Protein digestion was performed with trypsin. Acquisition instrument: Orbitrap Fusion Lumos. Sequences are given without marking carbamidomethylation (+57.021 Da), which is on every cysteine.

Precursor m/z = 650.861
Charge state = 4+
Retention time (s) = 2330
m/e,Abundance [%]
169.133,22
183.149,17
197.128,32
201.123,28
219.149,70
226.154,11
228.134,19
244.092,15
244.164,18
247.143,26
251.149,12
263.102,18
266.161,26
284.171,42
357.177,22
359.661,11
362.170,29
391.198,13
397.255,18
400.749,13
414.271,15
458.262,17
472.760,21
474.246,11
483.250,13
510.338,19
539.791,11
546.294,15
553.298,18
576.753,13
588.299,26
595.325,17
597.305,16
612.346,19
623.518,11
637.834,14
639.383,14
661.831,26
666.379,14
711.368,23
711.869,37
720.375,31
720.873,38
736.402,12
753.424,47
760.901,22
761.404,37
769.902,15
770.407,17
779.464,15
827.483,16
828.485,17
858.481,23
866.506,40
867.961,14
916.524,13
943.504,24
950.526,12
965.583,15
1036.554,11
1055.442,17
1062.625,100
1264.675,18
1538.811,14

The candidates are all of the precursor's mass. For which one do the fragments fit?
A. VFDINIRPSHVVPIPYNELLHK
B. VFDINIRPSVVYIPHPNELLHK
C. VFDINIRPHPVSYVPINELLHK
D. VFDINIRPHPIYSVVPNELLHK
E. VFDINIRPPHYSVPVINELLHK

Option: E; peptide: VFDINIRPPHYSVPVINELLHK.

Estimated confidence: 0.99
What each peak is:
mz,ion
1062.625,y9
219.149,a2
753.424,y6
284.171,y2
866.506,y7
720.873,b12^2+ 13C
711.869,b12-H2O^2+ 13C
761.404,b13-H2O^2+ 13C
197.128,internal VP
720.375,b12^2+
362.170,b3
247.143,b2
266.161,y2-H2O
858.481,b7
711.368,b12-H2O^2+
760.901,b13-H2O^2+
169.133,internal VP-CO
357.177,internal INE
510.338,y4
228.134,internal IN
263.102,internal FD
397.255,y3
553.298,internal PVINE
595.325,b10^2+
770.407,b13^2+ 13C
769.902,b13^2+
244.092,internal NE
965.583,y8
1538.811,b13
867.961,b15^2+
639.383,y5
666.379,internal PVINEL
736.402,y6-NH3
251.149,internal LH